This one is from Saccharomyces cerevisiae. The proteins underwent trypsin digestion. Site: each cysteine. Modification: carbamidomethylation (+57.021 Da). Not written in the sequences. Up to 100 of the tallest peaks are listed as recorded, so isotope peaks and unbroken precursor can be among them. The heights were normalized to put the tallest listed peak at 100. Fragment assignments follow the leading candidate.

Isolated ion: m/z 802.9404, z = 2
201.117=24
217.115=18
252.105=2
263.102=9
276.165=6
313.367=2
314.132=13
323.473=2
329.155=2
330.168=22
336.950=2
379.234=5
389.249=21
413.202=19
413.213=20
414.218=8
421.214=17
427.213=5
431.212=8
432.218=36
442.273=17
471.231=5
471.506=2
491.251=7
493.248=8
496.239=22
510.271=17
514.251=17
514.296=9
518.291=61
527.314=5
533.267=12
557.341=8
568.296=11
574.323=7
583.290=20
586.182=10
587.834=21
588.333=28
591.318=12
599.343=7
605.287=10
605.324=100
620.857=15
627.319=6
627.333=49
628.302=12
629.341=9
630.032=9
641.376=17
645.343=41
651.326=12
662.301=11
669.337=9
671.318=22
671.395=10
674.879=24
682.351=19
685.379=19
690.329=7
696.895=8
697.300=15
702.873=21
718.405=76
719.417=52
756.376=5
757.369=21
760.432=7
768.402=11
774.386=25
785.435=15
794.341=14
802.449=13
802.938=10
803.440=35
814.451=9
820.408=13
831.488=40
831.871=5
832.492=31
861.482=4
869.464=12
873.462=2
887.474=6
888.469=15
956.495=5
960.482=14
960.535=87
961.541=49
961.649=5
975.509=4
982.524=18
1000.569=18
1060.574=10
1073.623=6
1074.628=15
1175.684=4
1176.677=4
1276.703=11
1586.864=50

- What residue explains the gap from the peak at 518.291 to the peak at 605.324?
  It works out to 87.033, which fits serine (S) (residue mass 87.032).

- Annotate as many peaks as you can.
  m/z 276.165: y2 +TR
m/z 389.249: y3 +I
m/z 518.291: y4 +E
m/z 605.324: y5 +S
m/z 718.405: y6 +I
m/z 831.488: y7 +I
m/z 960.535: y8 +E
m/z 1073.623: y9 +L
m/z 587.834: y10^2 +T
m/z 702.873: y12^2 +ET
m/z 330.168: b3 +SLE
m/z 431.212: b4 +T
m/z 645.343: b6 +TL
m/z 774.386: b7 +E
m/z 887.474: b8 +I
m/z 814.451: y7-17
m/z 413.202: b4-18
m/z 514.251: b5-18
m/z 627.333: b6-18
m/z 756.376: b7-18
m/z 869.464: b8-18
m/z 802.938: prec^2
m/z 588.333: y10^2 M+1
m/z 832.492: y7 M+1
m/z 961.541: y8 M+1

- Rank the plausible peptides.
  * SLETTLEIISEITR (near certain)